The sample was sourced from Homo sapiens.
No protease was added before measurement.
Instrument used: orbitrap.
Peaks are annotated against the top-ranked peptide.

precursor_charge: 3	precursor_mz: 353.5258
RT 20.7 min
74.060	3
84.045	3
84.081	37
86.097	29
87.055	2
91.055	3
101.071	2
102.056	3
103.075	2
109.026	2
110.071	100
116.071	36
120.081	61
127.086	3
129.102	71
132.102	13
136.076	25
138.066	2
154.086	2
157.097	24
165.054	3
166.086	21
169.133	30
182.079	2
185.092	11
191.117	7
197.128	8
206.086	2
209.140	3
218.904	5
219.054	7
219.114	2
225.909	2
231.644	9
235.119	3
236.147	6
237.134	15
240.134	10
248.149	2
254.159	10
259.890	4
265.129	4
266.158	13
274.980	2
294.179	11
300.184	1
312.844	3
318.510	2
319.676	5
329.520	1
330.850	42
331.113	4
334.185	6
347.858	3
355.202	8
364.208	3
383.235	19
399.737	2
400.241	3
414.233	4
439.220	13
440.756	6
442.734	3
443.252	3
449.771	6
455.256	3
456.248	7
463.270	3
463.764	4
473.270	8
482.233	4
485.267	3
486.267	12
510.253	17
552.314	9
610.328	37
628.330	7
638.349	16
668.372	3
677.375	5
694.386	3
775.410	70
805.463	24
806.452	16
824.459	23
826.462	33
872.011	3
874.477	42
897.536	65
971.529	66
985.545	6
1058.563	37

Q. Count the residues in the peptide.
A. It has 9 residues.

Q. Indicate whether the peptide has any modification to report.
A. Nope.

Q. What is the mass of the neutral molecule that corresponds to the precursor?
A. 1057.556 Da, which is the difference m/z − 1.00728 multiplied by 3.

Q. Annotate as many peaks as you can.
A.
166.086  y1
294.179  y2
510.253  y4
638.349  y5
319.676  y5++
775.410  y6
874.477  y7
971.529  y8
486.267  y8++
185.092  b2
266.158  b5-H2O++
157.097  a2
1058.563  precursor
334.185  int PVH
473.270  int KSEK
482.233  int HKSE
84.045  imm E-H2O
84.081  imm K-NH3
102.056  imm E
110.071  imm H
120.081  imm F

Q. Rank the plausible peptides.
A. SPVHKSEKF
Conf.: 99%

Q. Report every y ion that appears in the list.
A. y1, y2, y4, y5, y6, y7 and y8.

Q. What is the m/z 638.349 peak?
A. The signal at m/z 638.349 is annotated y5: the last 5 residues (KSEKF), charge 1+.

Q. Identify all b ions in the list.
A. b2.